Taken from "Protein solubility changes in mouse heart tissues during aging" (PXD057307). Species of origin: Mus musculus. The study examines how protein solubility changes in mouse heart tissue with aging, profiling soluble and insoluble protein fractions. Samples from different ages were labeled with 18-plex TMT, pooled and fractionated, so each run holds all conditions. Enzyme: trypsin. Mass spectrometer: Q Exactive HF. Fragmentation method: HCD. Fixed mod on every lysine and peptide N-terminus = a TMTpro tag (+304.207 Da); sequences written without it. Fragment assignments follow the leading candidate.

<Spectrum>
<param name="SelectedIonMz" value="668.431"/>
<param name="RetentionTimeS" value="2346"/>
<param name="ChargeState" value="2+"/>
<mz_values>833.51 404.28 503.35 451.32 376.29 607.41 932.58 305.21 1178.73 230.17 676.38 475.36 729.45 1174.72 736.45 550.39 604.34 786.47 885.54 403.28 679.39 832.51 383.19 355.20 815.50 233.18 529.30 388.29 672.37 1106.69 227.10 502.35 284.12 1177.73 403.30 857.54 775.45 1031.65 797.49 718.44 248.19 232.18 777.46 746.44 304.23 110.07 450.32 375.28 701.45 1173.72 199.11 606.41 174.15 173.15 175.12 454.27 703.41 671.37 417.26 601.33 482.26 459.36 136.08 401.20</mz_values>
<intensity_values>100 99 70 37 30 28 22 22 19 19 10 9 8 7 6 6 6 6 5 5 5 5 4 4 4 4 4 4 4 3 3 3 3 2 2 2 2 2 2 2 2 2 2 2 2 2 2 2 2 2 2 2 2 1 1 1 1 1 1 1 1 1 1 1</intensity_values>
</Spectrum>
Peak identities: y1 +K = 451.32, y2 +V = 550.39, y3 +G = 607.41, y4 +E = 736.45, y5 +P = 833.51, y5++ = 417.26, y6 +V = 932.58, b1 +V = 404.28, b2 +V = 503.35, b4 +PE = 729.45, b5 +G = 786.47, b6 +V = 885.54, y4-H2O = 718.44, y5-H2O = 815.50, a1 = 376.29, a2 = 475.36, a4 = 701.45, a6 = 857.54, internal PE-CO = 199.11, internal PE = 227.10, internal PEG = 284.12, internal VPEG = 383.19, cleaved tag = 305.21
Peptide: VVPEGVK (confident)
Modifications: only the fixed ones
Molecular formula: C49[13C]14H108N10[15N]4O16
Calculated mass: 1334.8419 Da
Intensity explained: 77%
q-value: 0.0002
Precursor neutral mass: 1334.847 Da
Order taken from the database: none